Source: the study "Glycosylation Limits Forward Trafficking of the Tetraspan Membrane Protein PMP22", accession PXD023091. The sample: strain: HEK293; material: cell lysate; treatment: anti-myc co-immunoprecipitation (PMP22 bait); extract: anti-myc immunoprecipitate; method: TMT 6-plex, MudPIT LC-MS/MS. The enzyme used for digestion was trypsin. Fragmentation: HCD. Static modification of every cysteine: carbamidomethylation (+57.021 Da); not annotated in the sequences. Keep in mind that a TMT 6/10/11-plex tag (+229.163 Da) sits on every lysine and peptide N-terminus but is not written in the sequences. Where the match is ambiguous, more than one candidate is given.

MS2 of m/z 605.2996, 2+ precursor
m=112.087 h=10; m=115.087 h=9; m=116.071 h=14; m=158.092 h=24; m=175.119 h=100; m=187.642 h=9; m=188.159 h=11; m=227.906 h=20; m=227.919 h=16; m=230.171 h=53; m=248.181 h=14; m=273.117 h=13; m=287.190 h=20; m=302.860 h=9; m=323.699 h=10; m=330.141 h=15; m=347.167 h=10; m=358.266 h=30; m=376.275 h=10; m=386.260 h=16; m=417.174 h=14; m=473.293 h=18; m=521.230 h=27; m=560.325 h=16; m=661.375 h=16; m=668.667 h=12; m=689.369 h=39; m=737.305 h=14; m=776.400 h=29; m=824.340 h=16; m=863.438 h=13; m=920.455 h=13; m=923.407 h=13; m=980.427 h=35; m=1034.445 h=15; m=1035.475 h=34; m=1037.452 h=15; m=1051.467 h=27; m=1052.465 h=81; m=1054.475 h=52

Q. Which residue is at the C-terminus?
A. Arginine, R.

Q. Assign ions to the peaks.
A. y(1) 175.119; cleaved tag 230.171; b(5) 689.369; b(9) 1035.475; a(2) 358.266; b(6) 776.400; y(5) 521.230; y(1)-NH3 158.092; b(1) 287.190; b(3) 473.293; b(4) 560.325; y(8) 824.340; b(2) 386.260; a(5) 661.375; y(3)-NH3 330.141; y(7) 737.305; y(4)-NH3 417.174; y(9) 923.407; b(7) 863.438; y(2)-NH3 273.117; b(8) 920.455; y(3) 347.167; R-NH3 immonium 112.087

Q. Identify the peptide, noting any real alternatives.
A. GVSSESSGDR
Estimated confidence: 99%